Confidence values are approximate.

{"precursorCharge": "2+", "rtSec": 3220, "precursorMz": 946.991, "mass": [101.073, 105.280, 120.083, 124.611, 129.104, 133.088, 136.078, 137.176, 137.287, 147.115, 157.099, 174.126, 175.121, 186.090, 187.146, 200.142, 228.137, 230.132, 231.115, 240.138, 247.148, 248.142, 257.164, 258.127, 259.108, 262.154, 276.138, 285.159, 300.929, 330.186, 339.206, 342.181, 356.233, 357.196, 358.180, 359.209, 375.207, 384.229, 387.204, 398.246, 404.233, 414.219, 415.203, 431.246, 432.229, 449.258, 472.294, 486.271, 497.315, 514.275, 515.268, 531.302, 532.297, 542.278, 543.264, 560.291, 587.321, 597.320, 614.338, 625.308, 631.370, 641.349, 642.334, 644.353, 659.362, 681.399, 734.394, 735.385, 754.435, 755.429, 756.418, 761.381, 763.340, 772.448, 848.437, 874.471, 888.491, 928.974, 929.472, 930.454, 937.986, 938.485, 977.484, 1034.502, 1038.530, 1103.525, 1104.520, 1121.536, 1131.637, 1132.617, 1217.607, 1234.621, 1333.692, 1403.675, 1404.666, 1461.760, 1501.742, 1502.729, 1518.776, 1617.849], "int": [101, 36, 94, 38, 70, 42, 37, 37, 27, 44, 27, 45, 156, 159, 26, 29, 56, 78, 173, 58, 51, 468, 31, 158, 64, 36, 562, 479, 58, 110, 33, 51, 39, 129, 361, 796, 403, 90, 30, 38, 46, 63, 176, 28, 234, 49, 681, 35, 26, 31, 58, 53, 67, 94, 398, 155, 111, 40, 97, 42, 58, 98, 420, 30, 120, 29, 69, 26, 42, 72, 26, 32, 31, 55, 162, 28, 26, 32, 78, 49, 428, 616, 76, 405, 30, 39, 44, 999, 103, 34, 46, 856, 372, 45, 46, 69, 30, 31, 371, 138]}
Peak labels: {"101.073": "a1", "120.083": "immonium F", "129.104": "int. VG-CO", "157.099": "int. VG", "175.121": "y1", "186.090": "int. GQ", "200.142": "int. QV-CO", "228.137": "int. QV", "247.148": "int. FV", "248.142": "a2", "258.127": "b2-H2O", "259.108": "b2-NH3", "262.154": "y2", "276.138": "b2", "285.159": "int. VGQ", "342.181": "y3-NH3", "357.196": "b3-H2O", "358.180": "b3-NH3", "359.209": "y3", "375.207": "b3", "384.229": "int. VGQV", "398.246": "int. GQVI", "404.233": "a4", "414.219": "b4-H2O", "415.203": "b4-NH3", "432.229": "b4", "472.294": "y4", "532.297": "a5", "542.278": "b5-H2O", "543.264": "b5-NH3", "560.291": "b5", "587.321": "y5", "641.349": "b6-H2O", "642.334": "b6-NH3", "659.362": "b6", "734.394": "y6", "754.435": "b7-H2O", "772.448": "b7", "848.437": "y7", "937.986": "precursor-H2O++", "938.485": "precursor-NH3++", "977.484": "y8", "1034.502": "y9", "1103.525": "y10-H2O", "1104.520": "y10-NH3", "1121.536": "y10", "1234.621": "y11", "1333.692": "y12", "1403.675": "b13-H2O", "1404.666": "b13-NH3", "1461.760": "y13", "1501.742": "y14-NH3", "1518.776": "y14", "1617.849": "y15"}
Sequence: QFVGQVISGENFDLPSR - 0.99
Chemical formula: C84H129N23O27
Share of listed intensity explained: 85%
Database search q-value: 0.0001
Source protein: Toxin-antitoxin system HicB family antitoxin (C122C_1256, A0A9Q3SYQ3)
Residues the ladder does not order: Q1-F2

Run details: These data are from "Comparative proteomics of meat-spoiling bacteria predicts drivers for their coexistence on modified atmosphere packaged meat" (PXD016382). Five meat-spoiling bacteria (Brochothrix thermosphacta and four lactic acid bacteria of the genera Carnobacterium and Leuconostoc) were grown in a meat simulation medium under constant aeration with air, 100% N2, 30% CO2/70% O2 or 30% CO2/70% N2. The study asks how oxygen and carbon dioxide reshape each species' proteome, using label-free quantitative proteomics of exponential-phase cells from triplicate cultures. The protease used was trypsin. Spectra were recorded on Q Exactive HF-X using HCD fragmentation.